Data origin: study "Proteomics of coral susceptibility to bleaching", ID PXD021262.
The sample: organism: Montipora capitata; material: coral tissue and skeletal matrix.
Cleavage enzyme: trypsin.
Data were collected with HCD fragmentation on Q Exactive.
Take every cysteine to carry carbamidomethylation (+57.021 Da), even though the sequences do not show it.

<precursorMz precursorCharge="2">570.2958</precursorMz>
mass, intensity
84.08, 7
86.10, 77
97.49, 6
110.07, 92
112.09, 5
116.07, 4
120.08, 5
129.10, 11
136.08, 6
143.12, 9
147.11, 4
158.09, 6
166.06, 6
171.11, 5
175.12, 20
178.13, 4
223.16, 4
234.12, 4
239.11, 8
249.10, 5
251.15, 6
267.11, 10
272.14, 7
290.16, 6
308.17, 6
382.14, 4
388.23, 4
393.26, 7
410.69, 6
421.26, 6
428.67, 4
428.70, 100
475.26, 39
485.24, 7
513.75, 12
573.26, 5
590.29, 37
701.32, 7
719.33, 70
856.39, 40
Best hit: LGIHEDSVNR
How sure: confident, 99%
Could also be: none
Chemical formula: C47H78N16O17
Monoisotopic mass: 1138.5731 Da
Bonds covered: 8 of 9
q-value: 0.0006
Fragment matches:
| m/z | ion |
|---|---|
| 428.70 | y7(2+) |
| 110.07 | Imm-H |
| 86.10 | Imm-L/I |
| 719.33 | y6 |
| 856.39 | y7 |
| 475.26 | y4 |
| 590.29 | y5 |
| 175.12 | y1 |
| 513.75 | y9(2+) |
| 267.11 | internal HE |
| 143.12 | a2 |
| 239.11 | internal HE-CO |
| 272.14 | y2-NH3 |
| 701.32 | y6-H2O |
| 393.26 | a4 |
| 485.24 | y8(2+) |
| 308.17 | internal GIH |
| 251.15 | internal IH |
| 421.26 | b4 |
| 158.09 | y1-NH3 |
| 171.11 | b2 |
| 112.09 | Imm-R-NH3 |
| 249.10 | internal HE-H2O |
| 573.26 | y5-NH3 |
| 388.23 | y3 |
| 382.14 | internal HED |
| 223.16 | internal IH-CO |